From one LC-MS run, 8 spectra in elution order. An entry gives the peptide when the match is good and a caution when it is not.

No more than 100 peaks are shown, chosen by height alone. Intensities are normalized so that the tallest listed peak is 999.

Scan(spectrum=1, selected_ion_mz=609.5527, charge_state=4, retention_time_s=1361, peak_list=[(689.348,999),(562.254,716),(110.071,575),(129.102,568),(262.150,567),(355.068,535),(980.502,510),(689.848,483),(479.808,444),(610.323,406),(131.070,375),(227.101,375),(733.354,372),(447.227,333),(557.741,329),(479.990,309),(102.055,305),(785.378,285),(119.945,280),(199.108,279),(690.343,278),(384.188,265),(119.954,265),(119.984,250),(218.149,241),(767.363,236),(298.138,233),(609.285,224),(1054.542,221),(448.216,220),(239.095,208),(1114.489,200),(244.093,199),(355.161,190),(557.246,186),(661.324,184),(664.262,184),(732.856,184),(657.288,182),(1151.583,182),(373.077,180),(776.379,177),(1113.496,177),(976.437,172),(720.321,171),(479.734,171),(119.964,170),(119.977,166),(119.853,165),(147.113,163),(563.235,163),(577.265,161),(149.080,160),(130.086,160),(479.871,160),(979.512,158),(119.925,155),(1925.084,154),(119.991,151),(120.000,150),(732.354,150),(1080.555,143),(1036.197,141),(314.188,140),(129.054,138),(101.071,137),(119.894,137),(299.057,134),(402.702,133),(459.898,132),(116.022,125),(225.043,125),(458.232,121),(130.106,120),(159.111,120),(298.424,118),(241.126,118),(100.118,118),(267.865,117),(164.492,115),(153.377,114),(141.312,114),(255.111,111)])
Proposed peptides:
* NEKPTQSVSSPEATSGSTGSVEKK: 90%
Share of listed intensity explained: 26%
From protein: Histone-lysine N-methyltransferase NSD3 (NSD3, Q9BZ95)
Measured neutral mass: 2434.182 Da
Order not fixed by the main ion series: N1-E2, K3-S7, P11-E12, S15-K23
Annotated peaks: imm Q (101.071); imm E (102.055); y_1-H2O (129.102); y_1-NH3 (130.086); y_1-H2O M+1 (130.106); y_1 (147.113); b_2 (244.093); b_3-NH3 (355.161); b_7-H2O++ (384.188); y_14+++ (459.898); y_14++ (689.348); y_14++ M+1 (689.848); y_15++ (732.856); b_7-H2O (767.363); y_16++ (776.379); b_7 (785.378); y_10 (979.512); y_11 (1080.555); y_12 (1151.583)

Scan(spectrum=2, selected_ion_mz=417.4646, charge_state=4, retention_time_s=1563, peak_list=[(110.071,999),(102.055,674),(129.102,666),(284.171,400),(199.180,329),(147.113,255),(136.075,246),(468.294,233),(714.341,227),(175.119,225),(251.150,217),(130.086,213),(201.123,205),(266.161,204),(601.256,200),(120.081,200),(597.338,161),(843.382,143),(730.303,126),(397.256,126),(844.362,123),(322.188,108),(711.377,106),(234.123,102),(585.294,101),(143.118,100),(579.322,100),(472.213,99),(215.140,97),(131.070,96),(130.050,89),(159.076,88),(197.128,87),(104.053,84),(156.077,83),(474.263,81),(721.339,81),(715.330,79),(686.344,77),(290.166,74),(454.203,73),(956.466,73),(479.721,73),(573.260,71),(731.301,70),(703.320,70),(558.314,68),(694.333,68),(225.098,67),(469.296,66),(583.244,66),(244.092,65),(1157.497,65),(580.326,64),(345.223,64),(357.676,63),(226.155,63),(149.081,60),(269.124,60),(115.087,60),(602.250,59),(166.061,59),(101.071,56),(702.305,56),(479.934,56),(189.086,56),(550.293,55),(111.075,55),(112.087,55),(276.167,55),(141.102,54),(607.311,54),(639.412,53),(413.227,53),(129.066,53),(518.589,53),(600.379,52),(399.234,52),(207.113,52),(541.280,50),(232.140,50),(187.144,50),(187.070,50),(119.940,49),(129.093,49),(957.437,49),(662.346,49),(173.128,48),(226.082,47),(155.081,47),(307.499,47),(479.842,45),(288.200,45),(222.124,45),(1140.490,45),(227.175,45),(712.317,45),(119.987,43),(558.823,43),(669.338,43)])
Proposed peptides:
* ILEREGEENEALHK: 99%
Share of listed intensity explained: 46%
From protein: Ubiquitin carboxyl-terminal hydrolase 48 (USP48, Q86UV5)
Measured neutral mass: 1665.829 Da
Order not fixed by the main ion series: E3-E8
Annotated peaks: imm E (102.055); imm H (110.071); imm H M+1 (111.075); imm R-NH3 (112.087); y_1-H2O (129.102); y_1-NH3 (130.086); y_1 (147.113); a_2 (199.180); b_2 (227.175); y_2-H2O (266.161); y_2 (284.171); y_5-H2O++ (290.166); ALH internal (322.188); y_3 (397.256); LER internal (399.234); y_4 (468.294); y_4 M+1 (469.296); EREG internal (472.213); y_13+++ (518.589); y_5-H2O (579.322); y_5-H2O M+1 (580.326); y_5 (597.338); y_6 (711.377); b_8 (956.466)

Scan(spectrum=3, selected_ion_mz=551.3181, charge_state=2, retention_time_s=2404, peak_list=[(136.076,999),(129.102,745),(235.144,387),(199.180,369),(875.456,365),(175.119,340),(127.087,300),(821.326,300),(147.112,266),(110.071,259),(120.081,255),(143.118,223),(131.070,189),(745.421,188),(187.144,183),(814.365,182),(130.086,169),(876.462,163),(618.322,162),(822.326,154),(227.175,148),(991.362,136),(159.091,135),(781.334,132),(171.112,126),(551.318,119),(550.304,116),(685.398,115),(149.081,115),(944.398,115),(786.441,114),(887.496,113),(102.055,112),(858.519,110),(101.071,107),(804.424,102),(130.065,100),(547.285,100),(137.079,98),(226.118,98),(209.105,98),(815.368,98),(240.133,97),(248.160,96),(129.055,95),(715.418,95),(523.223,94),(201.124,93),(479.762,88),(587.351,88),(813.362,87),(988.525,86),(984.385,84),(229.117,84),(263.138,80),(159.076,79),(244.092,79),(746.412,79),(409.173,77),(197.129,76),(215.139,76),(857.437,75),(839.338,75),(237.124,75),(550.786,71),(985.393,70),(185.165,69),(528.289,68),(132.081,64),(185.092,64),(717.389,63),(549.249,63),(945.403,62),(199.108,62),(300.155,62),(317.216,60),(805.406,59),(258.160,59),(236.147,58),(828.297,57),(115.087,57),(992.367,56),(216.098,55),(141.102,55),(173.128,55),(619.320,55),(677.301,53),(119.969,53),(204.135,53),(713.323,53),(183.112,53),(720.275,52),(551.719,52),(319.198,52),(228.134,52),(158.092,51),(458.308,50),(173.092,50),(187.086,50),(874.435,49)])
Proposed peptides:
* LTTAQEVLAR: 90%
Share of listed intensity explained: 12%
From protein: DNA replication factor Cdt1 (CDT1, Q9H211)
Measured neutral mass: 1100.622 Da
Order not fixed by the main ion series: L1-T2, V7-A9
Annotated peaks: imm Q (101.071); imm E (102.055); y_1-NH3 (158.092); y_1 (175.119); a_2 (187.144); b_2-H2O (197.129); b_2 (215.139); y_4 (458.308); precursor++ (551.318); y_5 (587.351); y_6 (715.418); y_7 (786.441); y_8 (887.496)
Apparently also in the isolation window: LIASVAGSVER (2+), giving b_2 (227.175); y_5 (547.285); y_6 (618.322); y_7 (717.389); y_8 (804.424); y_9 (875.456)

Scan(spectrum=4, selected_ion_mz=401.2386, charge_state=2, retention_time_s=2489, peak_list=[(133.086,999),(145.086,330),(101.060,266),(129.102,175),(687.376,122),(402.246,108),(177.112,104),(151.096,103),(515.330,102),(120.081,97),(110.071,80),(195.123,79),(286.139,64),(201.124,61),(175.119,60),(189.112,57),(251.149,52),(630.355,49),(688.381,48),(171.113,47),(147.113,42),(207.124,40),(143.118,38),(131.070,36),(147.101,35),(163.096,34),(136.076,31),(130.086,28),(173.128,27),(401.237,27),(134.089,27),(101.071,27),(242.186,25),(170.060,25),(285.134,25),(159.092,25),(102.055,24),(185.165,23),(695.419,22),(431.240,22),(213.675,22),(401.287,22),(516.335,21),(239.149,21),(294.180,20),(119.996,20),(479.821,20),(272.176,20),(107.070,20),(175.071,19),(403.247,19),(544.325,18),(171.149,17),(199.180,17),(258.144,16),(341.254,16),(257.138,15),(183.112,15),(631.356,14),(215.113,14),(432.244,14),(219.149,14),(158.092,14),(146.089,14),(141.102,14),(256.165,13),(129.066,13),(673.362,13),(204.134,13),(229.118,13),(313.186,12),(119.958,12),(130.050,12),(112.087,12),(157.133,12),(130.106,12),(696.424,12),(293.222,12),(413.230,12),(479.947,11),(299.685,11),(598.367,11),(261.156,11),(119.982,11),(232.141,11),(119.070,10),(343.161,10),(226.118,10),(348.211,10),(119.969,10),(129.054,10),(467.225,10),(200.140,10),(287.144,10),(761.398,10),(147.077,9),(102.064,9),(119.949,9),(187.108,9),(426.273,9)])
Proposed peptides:
* LGDLGLGR selected as M+1: 75%
Measured neutral mass: 800.463 Da (M+1 peak)
Annotated peaks: imm R-NH3 (112.087); a_2 (143.118); y_1-NH3 (158.092); b_2 (171.113); y_1 (175.119); y_2-NH3 (215.113); y_2 (232.141); a_3 (258.144); b_3 (286.139); b_3 M+1 (287.144); y_5 (515.330); y_5 M+1 (516.335); y_6 (630.355); y_6 M+1 (631.356); y_7 (687.376); y_7 M+1 (688.381)

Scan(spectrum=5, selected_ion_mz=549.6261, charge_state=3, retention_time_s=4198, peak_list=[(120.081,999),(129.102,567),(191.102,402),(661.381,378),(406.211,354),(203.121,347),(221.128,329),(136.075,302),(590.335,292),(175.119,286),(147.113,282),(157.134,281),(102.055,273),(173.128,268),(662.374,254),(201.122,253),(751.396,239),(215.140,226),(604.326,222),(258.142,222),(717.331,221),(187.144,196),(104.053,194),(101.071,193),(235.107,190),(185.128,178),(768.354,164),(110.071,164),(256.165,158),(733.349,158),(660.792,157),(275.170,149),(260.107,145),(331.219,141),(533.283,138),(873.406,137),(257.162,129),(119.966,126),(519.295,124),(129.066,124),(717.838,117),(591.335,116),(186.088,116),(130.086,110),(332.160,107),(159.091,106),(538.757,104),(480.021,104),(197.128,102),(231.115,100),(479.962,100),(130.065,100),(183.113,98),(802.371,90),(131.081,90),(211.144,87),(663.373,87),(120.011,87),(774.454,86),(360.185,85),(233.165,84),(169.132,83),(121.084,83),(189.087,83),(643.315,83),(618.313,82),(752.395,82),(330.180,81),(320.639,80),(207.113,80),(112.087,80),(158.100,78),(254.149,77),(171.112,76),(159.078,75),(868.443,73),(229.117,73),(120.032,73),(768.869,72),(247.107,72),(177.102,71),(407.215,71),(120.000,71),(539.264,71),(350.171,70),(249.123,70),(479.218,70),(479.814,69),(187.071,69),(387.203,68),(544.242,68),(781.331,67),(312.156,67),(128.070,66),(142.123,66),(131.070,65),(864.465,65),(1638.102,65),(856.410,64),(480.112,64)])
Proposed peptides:
* MVGQLSEGAIAAIMQK: 99%
Share of listed intensity explained: 26%
From protein: Replication protein A 70 kDa DNA-binding subunit (RPA1, P27694)
Measured neutral mass: 1645.856 Da
Order not fixed by the main ion series: M1-V2, G3-G8, I10-A11
Annotated peaks: imm Q (101.071); imm E (102.055); imm M (104.053); y_1-H2O (129.102); y_1-NH3 (130.086); y_1 (147.113); a_2 (203.121); b_2 (231.115); y_2-H2O (257.162); y_2-NH3 (258.142); y_2 (275.170); y_3 (406.211); y_3 M+1 (407.215); y_4 (519.295); y_5 (590.335); y_5 M+1 (591.335); y_7 (774.454); b_8 (802.371); b_9 (873.406)

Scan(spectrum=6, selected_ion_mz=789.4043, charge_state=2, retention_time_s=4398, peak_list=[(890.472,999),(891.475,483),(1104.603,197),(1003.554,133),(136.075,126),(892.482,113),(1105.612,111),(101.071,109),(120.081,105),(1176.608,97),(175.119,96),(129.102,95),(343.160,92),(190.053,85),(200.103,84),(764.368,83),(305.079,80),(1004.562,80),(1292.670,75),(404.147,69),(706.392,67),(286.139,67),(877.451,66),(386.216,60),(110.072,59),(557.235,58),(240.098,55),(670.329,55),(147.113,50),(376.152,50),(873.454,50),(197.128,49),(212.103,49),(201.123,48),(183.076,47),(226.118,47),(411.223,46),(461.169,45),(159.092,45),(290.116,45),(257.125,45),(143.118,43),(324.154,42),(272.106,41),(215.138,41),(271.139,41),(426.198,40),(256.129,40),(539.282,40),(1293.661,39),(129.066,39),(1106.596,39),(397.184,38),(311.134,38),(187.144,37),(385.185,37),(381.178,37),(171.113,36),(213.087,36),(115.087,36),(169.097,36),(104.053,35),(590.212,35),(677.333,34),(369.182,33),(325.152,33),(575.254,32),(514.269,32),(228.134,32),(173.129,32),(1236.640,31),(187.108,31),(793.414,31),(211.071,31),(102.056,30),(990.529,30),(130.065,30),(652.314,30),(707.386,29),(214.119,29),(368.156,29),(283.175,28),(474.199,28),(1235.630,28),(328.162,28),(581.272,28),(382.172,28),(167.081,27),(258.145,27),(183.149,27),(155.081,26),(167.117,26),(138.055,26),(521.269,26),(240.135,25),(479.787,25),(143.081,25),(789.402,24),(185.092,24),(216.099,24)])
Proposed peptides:
* DGLGMTLPSPSFTVR: 99%
Share of listed intensity explained: 50%
From protein: Histone lysine demethylase PHF8 (PHF8, Q9UPP1)
Measured neutral mass: 1576.794 Da
Order not fixed by the main ion series: D1-L3, P10-V14
Annotated peaks: imm M (104.053); imm F (120.081); y_1 (175.119); GLG internal (228.134); a_3 (258.145); GMT-H2O internal (272.106); b_3 (286.139); GMT internal (290.116); b_4-H2O (325.152); b_4 (343.160); b_5 (474.199); b_6-H2O (557.235); b_6 (575.254); b_7-H2O (670.329); y_6 (706.392); precursor++ (789.402); y_7 (793.414); y_8-NH3 (873.454); y_8 (890.472); y_8 M+1 (891.475); y_8 M+2 (892.482); y_9 (1003.554); y_9 M+1 (1004.562); y_10 (1104.603); y_10 M+1 (1105.612); y_11 (1235.630); y_11 M+1 (1236.640); y_12 (1292.670)

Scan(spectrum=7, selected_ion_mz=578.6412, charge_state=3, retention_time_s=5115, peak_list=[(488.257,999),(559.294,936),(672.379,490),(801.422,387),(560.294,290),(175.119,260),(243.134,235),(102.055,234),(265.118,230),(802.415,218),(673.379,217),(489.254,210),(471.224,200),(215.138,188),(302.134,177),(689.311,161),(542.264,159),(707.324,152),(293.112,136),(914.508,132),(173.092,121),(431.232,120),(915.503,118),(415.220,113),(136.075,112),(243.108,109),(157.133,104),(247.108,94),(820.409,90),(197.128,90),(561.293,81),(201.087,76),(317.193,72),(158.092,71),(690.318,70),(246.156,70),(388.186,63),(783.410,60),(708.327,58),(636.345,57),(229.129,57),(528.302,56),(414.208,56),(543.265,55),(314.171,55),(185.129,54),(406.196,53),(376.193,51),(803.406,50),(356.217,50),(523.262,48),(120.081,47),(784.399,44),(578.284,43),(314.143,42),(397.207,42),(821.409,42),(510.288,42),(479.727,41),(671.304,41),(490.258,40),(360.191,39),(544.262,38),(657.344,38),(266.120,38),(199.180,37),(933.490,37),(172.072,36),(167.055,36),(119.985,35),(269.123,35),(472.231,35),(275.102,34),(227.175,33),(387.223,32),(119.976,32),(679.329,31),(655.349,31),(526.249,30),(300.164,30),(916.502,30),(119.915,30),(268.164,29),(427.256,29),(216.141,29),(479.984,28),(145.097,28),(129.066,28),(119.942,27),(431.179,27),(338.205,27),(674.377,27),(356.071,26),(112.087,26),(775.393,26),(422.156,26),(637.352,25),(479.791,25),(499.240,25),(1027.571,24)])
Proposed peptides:
* EIATQKSRLSESQEK: 25%
Measured neutral mass: 1732.902 Da
Annotated peaks: a_1 (102.055); imm R-NH3 (112.087); a_2 (215.138); a_2 M+1 (216.141); b_2 (243.134); y_5-NH3++ (302.134); b_3 (314.171); a_4 (387.223); b_4-H2O (397.207); b_4 (415.220); y_9-H2O++ (523.262); b_5-NH3 (526.249); b_12-NH3++ (657.344); y_6-H2O (689.311); y_6-H2O M+1 (690.318); y_6 (707.324); y_6 M+1 (708.327); y_7 (820.409); y_7 M+1 (821.409); b_8 (914.508)

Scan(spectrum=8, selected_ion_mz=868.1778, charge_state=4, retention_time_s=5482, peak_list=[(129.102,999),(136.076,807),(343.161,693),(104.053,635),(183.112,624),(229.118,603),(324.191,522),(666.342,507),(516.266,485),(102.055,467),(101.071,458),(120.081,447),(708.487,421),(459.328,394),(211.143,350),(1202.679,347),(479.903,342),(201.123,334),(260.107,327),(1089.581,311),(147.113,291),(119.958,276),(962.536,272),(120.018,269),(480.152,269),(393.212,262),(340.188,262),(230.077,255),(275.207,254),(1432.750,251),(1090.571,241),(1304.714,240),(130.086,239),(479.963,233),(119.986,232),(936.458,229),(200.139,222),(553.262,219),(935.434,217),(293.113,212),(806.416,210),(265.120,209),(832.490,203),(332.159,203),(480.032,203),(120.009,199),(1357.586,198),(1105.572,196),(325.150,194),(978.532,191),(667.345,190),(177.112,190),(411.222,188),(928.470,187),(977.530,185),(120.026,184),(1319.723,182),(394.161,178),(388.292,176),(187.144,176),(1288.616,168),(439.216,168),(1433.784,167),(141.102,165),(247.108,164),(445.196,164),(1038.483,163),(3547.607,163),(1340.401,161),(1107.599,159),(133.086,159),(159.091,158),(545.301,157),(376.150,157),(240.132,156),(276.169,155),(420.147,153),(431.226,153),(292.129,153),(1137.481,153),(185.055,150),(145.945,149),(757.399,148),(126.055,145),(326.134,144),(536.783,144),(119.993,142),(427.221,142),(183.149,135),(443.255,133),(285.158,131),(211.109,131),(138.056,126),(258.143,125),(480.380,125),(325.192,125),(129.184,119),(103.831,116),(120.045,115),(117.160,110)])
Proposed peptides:
* [Gln->pyro-Glu]-QVLDNLTM[Oxidation]EKSDLEMQYETLQEELMALKK: 35%
* [Gln->pyro-Glu]-QVLDNLTMEKSDLEM[Oxidation]QYETLQEELMALKK: 30%
* [Gln->pyro-Glu]-QVLDNLTMEKSDLEMQYETLQEELM[Oxidation]ALKK: 25%
The peaks do not settle the modification site.
From protein: Keratin, type I cytoskeletal 9 (KRT9, P35527)
Measured neutral mass: 3468.682 Da
Annotated peaks for the first candidate: imm Q (101.071); imm E (102.055); imm M (104.053); y_1-H2O (129.102); y_1-NH3 (130.086); imm Y (136.076); y_1 (147.113); a_2 (183.112); b_2 (211.109); y_2 (275.207); b_3 (324.191); b_3 M+1 (325.192); LDN internal (343.161); YET-H2O internal (376.150); y_3 (388.292); YET internal (394.161); a_4 (411.222); b_4 (439.216); y_4 (459.328); y_9-NH3++ (536.783); y_9++ (545.301); b_5 (553.262); b_6 (666.342); b_6 M+1 (667.345); y_7 (832.490); y_23+++ (935.434); y_9 (1089.581); y_10 (1202.679); y_12 (1432.750)

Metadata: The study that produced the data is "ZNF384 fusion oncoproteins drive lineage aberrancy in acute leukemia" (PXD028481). The sample was prepared from Homo sapiens. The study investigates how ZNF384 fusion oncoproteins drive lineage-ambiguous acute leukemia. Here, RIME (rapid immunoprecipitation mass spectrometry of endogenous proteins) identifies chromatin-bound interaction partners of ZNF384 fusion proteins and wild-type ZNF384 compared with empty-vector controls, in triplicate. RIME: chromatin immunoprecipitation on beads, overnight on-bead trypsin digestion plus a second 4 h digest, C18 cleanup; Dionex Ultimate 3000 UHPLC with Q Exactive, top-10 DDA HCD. The sample: extract: RIME chromatin immunoprecipitation. The digestion used trypsin. Fragmentation: HCD; instrument: Q Exactive.